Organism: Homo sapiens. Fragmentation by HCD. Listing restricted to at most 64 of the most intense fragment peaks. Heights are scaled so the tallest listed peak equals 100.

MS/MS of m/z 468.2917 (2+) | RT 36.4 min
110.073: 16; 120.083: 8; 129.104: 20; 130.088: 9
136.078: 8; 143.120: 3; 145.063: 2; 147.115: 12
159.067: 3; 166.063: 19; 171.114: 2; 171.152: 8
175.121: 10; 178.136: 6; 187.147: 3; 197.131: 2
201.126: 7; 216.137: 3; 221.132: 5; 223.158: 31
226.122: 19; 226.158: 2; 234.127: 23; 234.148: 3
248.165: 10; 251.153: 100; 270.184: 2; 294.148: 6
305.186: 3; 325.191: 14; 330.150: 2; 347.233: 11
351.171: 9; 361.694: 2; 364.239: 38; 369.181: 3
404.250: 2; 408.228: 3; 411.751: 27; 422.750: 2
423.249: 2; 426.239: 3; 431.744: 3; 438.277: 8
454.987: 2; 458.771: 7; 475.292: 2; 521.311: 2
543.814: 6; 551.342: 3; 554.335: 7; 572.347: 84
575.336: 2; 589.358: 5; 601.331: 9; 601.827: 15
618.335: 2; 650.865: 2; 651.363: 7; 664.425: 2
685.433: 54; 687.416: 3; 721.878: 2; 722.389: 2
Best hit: LHIPQVTK
Assignment confidence: very high
Modifications: none; Chemical formula: C43H74N12O11; Precursor mass error: +9.4 ppm; Intensity explained: 69%; Cleavages seen: 7 of 7; Neutral mass: 934.569 Da; Stretches of unproven order: none
Marked peaks: 147.115: y1, 248.165: y2, 347.233: y3, 475.292: y4, 572.347: y5, 685.433: y6, 411.751: y7^2+, 251.153: b2, 364.239: b3, 589.358: b5, 129.104: y1-H2O, 130.088: y1-NH3, 554.335: y5-H2O, 223.158: a2, 201.126: internal VT, 226.122: internal PQ, 325.191: internal PQV, 426.239: internal PQVT, 438.277: internal IPQV, 110.073: Imm-H